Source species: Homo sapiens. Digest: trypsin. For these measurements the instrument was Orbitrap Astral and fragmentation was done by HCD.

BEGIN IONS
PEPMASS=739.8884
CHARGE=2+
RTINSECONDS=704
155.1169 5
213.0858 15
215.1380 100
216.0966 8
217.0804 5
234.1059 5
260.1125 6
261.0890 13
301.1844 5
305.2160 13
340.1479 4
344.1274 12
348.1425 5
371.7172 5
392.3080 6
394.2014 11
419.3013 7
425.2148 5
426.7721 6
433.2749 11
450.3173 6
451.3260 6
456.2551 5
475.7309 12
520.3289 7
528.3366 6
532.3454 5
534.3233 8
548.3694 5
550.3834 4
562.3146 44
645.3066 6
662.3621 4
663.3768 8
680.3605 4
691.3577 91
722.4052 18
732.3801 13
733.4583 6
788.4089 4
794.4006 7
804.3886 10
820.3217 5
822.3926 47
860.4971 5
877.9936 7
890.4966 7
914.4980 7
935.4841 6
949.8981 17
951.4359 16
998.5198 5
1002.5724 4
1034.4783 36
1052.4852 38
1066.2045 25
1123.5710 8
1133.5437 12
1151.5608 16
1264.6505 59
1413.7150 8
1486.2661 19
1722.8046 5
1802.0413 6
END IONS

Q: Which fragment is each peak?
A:
mz,ion
215.1380,y2
528.3366,y5
788.4089,y7
433.2749,b2
562.3146,b3
691.3577,b4
822.3926,b5
951.4359,b6
1052.4852,b7
1151.5608,b8
1264.6505,b9
804.3886,b5-H2O
1034.4783,b7-H2O
1133.5437,b8-H2O
534.3233,a3
794.4006,a5
261.0890,internal EM
305.2160,intact tag

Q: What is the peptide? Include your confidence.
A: [TMTpro]-GAEEMETVIPV - very high, 99%

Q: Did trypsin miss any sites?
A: The peptide contains none.